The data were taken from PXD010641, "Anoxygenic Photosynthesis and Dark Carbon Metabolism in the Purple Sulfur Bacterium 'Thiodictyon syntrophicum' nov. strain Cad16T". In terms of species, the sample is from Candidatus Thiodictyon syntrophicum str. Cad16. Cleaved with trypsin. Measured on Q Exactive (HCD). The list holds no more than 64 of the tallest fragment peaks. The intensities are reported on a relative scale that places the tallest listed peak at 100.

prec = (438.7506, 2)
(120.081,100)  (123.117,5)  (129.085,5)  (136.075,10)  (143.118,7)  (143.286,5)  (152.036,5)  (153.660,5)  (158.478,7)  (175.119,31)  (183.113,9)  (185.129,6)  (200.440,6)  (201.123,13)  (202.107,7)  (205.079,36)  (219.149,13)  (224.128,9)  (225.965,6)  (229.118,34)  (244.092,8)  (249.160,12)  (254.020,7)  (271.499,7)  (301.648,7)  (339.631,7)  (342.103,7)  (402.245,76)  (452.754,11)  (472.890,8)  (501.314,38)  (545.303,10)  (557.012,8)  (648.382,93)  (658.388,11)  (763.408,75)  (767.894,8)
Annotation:
y1: 175.119
y4: 402.245
y5: 501.314
y6: 648.382
y7: 763.408
b2: 229.118
a2: 201.123
immonium F: 120.081
Call: IDFVGGIR - 99%
Formula: C40H65N11O11
Precursor mass error: +0.2 ppm
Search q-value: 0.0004
Residues the ladder does not order: G5-I7